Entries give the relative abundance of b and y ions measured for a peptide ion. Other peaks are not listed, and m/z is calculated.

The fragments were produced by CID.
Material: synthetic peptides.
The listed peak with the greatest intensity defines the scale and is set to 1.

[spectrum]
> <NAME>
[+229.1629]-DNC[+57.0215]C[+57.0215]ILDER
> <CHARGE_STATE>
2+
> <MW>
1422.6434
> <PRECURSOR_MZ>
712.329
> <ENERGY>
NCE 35
# mass/charge, Relative intensity, Ion
304.162, 0.530, y2
345.197, 0.160, b1
419.188, 0.040, y3
459.240, 0.040, b2
532.273, 0.050, y4
619.271, 0.050, b3
645.357, 0.040, y5
779.301, 0.110, b4
805.387, 0.040, y6
892.385, 0.200, b5
965.418, 0.050, y7
1005.469, 0.190, b6
1079.461, 0.240, y8
1120.496, 1.000, b7
1249.539, 0.230, b8

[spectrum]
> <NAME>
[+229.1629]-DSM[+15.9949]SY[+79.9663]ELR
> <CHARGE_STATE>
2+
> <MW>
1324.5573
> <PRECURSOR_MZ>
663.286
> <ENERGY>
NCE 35
# mass/charge, Relative intensity, Ion
288.203, 1.000, y2
345.197, 0.650, b1
417.246, 0.030, y3
432.229, 0.120, b2
579.265, 0.100, b3
666.297, 0.010, b4
747.307, 0.130, y5
894.343, 0.100, y6
909.326, 0.040, b5
981.375, 0.590, y7
1038.369, 0.900, b6
1151.453, 0.300, b7

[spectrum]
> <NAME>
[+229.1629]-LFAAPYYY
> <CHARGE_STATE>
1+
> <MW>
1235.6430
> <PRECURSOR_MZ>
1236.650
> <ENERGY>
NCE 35
# mass/charge, Relative intensity, Ion
343.254, 0.020, b1
490.323, 0.390, b2
561.360, 0.770, b3
605.261, 0.080, y4
632.397, 1.000, b4
676.298, 0.030, y5
729.450, 0.050, b5
892.513, 0.410, b6
894.403, 0.030, y7
1055.576, 0.690, b7

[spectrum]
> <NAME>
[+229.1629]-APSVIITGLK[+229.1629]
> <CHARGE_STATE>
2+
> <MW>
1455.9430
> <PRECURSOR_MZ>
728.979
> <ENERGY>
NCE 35
# mass/charge, Relative intensity, Ion
301.207, 0.460, b1
376.276, 0.220, y1
398.260, 0.020, b2
485.292, 0.050, b3
489.360, 0.080, y2
546.381, 0.310, y3
578.879, 0.060, y9(2+)
584.361, 0.240, b4
647.429, 0.400, y4
697.445, 0.260, b5
760.513, 0.300, y5
810.529, 0.180, b6
873.597, 0.310, y6
911.576, 0.150, b7
968.598, 0.050, b8
972.665, 0.040, y7
1059.698, 0.040, y8
1081.682, 0.120, b9
1156.750, 1.000, y9

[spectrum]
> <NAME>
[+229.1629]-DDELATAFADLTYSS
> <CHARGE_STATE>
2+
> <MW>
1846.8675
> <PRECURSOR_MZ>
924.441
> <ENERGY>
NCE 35
# mass/charge, Relative intensity, Ion
356.145, 0.053, y3
457.193, 0.158, y4
570.277, 0.053, y5
589.267, 0.053, b3
685.304, 0.158, y6
702.351, 0.316, b4
756.341, 0.368, y7
773.388, 0.526, b5
874.436, 0.526, b6
903.409, 0.842, y8
945.473, 1.000, b7
974.447, 0.210, y9
1075.494, 0.263, y10
1092.541, 0.737, b8
1146.531, 0.105, y11
1163.578, 0.526, b9
1278.605, 0.316, b10
1391.689, 0.474, b11
1492.737, 0.316, b12

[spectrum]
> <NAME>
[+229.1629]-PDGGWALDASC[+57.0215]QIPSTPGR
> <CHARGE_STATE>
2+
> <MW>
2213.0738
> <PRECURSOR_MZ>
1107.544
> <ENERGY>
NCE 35
# mass/charge, Relative intensity, Ion
329.193, 0.020, y3
430.241, 0.020, y4
442.250, 0.390, b2
499.271, 0.030, b3
517.273, 0.020, y5
556.293, 0.060, b4
614.326, 0.440, y6
727.410, 0.070, y7
742.372, 0.160, b5
813.409, 0.210, b6
855.468, 0.040, y8
926.493, 0.150, b7
944.436, 0.020, y18(2+)
1015.499, 0.060, y9
1041.520, 0.960, b8
1112.557, 0.050, b9
1173.568, 1.000, y11
1199.589, 0.050, b10
1288.595, 0.190, y12
1359.620, 0.030, b11
1401.679, 0.120, y13
1472.716, 0.130, y14
1487.679, 0.180, b12
1600.763, 0.340, b13
1658.796, 0.040, y15
1715.817, 0.030, y16
1772.839, 0.400, y17
1784.848, 0.010, b15
1885.895, 0.030, b16
1887.865, 0.020, y18

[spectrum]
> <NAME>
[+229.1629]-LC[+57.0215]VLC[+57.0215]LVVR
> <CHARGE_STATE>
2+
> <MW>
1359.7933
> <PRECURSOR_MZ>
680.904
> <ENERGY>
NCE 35
# mass/charge, Relative intensity, Ion
274.187, 0.040, y2
343.254, 0.330, b1
373.256, 0.070, y3
486.340, 0.090, y4
503.285, 0.310, b2
509.780, 0.030, y8(2+)
602.353, 0.360, b3
646.370, 0.200, y5
715.437, 0.370, b4
759.455, 0.350, y6
858.523, 0.290, y7
875.468, 0.480, b5
988.552, 0.550, b6
1018.554, 1.000, y8
1087.620, 0.590, b7
1186.689, 0.320, b8

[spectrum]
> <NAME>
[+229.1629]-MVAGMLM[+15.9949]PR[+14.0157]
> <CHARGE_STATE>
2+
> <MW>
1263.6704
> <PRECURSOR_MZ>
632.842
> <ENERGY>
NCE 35
# mass/charge, Relative intensity, Ion
189.135, 0.100, y1
273.657, 0.020, y4(2+)
286.187, 0.190, y2
361.211, 0.940, b1
367.688, 0.040, y6(2+)
403.207, 0.030, y7(2+)
433.223, 0.130, y3
452.741, 0.010, y8(2+)
460.279, 0.990, b2
531.316, 0.640, b3
546.307, 0.160, y4
588.338, 0.420, b4
677.347, 0.140, y5
719.378, 0.500, b5
734.369, 0.520, y6
805.406, 0.780, y7
832.462, 0.420, b6
904.474, 0.760, y8
979.498, 1.000, b7
1076.550, 0.140, b8

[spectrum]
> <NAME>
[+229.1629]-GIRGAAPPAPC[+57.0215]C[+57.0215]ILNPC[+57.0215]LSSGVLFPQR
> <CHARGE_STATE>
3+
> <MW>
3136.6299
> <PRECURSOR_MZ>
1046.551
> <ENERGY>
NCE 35
# mass/charge, Relative intensity, Ion
400.276, 0.132, b2
510.811, 0.053, b9(2+)
547.299, 0.158, y4
556.377, 0.053, b3
632.329, 0.132, y11(2+)
660.383, 0.158, y5
680.856, 0.132, y12(2+)
684.435, 0.026, b5
719.368, 0.211, b12(2+)
755.473, 0.211, b6
759.451, 0.026, y6
775.910, 0.342, b13(2+)
816.473, 0.132, y7
832.452, 0.395, b14(2+)
850.961, 0.053, y15(2+)
852.525, 0.053, b7
889.474, 0.526, b15(2+)
903.505, 0.132, y8
930.977, 0.079, y16(2+)
949.578, 0.079, b8
990.537, 0.263, y9
1010.992, 1.000, y17(2+)
1018.016, 0.342, b17(2+)
1020.615, 0.421, b9
1059.518, 0.079, y18(2+)
1074.557, 0.184, b18(2+)
1095.037, 0.132, y19(2+)
1103.621, 0.105, y10
1118.073, 0.105, b19(2+)
1161.590, 0.105, b20(2+)
1190.100, 0.053, b21(2+)
1192.090, 0.263, y21(2+)
1227.608, 0.053, y22(2+)
1239.635, 0.184, b22(2+)
1263.651, 0.079, y11
1277.699, 0.053, b11
1291.637, 0.053, y24(2+)
1296.177, 0.316, b23(2+)
1360.704, 0.631, y12
1369.688, 0.526, y25(2+)
1418.237, 0.053, b25(2+)
1437.729, 0.053, b12
1474.747, 0.237, y13
1482.266, 0.079, b26(2+)
1550.813, 0.053, b13
1587.831, 0.132, y14
1663.897, 0.053, b14
1700.915, 0.026, y15
1777.940, 0.105, b15

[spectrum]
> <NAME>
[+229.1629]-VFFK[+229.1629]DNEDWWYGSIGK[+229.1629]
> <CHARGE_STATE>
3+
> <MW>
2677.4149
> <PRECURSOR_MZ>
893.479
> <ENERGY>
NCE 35
# mass/charge, Relative intensity, Ion
329.239, 0.030, b1
376.276, 0.030, y1
433.297, 0.170, y2
476.307, 0.040, b2
490.820, 0.030, b4(2+)
546.381, 0.070, y3
548.334, 0.390, b5(2+)
605.355, 0.040, b6(2+)
623.375, 0.020, b3
633.413, 0.090, y4
669.877, 0.120, b7(2+)
670.845, 0.020, y9(2+)
690.435, 0.380, y5
727.390, 1.000, b8(2+)
820.430, 0.220, b9(2+)
849.902, 0.020, y12(2+)
853.498, 0.340, y6
913.469, 0.220, b10(2+)
980.633, 0.050, b4
995.001, 0.310, b11(2+)
1023.512, 0.140, b12(2+)
1028.531, 0.030, y13(2+)
1039.577, 0.140, y7
1067.028, 0.140, b13(2+)
1095.660, 0.040, b5
1102.065, 0.050, y14(2+)
1123.570, 0.060, b14(2+)
1152.080, 0.040, b15(2+)
1175.599, 0.150, y15(2+)
1209.703, 0.010, b6
1225.657, 0.380, y8
1338.746, 0.010, b7
1340.684, 0.040, y9
1453.773, 0.030, b8
1583.769, 0.060, y11
1639.852, 0.010, b9

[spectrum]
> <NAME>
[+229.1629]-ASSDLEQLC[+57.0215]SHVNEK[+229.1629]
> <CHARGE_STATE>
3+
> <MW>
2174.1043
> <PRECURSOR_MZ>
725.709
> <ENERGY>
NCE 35
# mass/charge, Relative intensity, Ion
301.207, 0.025, b1
359.718, 0.025, y4(2+)
376.276, 0.271, y1
428.248, 0.111, y5(2+)
471.764, 0.185, y6(2+)
475.271, 0.037, b3
505.318, 0.198, y2
551.779, 0.049, y7(2+)
590.298, 0.358, b4
608.321, 0.173, y8(2+)
619.361, 1.000, y3
672.351, 0.148, y9(2+)
703.382, 0.605, b5
718.430, 0.358, y4
729.348, 0.284, b11(2+)
736.872, 0.037, y10(2+)
778.882, 0.469, b12(2+)
793.414, 0.914, y11(2+)
832.425, 0.235, b6
835.904, 0.111, b13(2+)
850.927, 0.469, y12(2+)
855.489, 0.198, y5
894.443, 0.012, y13(2+)
900.425, 0.309, b14(2+)
937.959, 0.062, y14(2+)
942.521, 0.161, y6
960.484, 0.185, b7
1073.568, 0.210, b8
1102.551, 0.099, y7
1215.635, 0.037, y8
1233.598, 0.111, b9
1320.630, 0.136, b10

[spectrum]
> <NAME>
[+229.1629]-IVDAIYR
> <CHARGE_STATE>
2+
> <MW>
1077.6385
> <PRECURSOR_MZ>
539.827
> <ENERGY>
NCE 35
# mass/charge, Relative intensity, Ion
175.119, 0.080, y1
338.182, 0.020, y2
343.254, 0.110, b1
442.323, 0.080, b2
451.266, 0.010, y3
522.303, 1.000, y4
557.350, 0.990, b3
628.387, 0.230, b4
637.330, 0.060, y5
736.399, 0.190, y6
741.471, 0.370, b5
904.534, 0.150, b6

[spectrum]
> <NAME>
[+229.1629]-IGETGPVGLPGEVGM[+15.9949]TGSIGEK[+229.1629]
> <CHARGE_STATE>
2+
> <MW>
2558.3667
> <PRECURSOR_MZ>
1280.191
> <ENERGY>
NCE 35
# mass/charge, Relative intensity, Ion
376.276, 0.049, y1
529.318, 0.122, b3
562.340, 0.146, y3
630.366, 0.098, b4
675.424, 0.049, y4
687.387, 0.122, b5
762.456, 0.049, y5
784.440, 0.024, b6
819.477, 0.098, y6
883.509, 0.268, b7
920.525, 0.098, y7
940.530, 0.415, b8
1053.614, 1.000, b9
1067.560, 0.024, y8
1124.582, 0.122, y9
1207.688, 0.024, b11
1223.650, 0.073, y10
1336.731, 0.171, b12
1409.714, 0.024, y12
1435.799, 0.146, b13
1492.821, 0.049, b14
1506.767, 0.634, y13
1619.851, 0.024, y14
1676.873, 0.146, y15
1872.994, 0.024, y17
1930.015, 0.049, y18
1998.042, 0.024, b19

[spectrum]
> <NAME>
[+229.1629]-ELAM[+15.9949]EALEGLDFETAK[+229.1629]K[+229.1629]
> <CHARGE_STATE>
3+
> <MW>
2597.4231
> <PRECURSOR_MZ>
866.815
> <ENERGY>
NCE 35
# mass/charge, Relative intensity, Ion
453.313, 0.286, y4(2+)
543.334, 0.143, b3
591.368, 1.000, y6(2+)
648.882, 0.143, y7(2+)
733.534, 0.428, y2
798.456, 0.143, y10(2+)
890.449, 0.286, b6
1112.085, 0.143, b16(2+)
1189.597, 0.428, b9
1417.708, 0.143, b11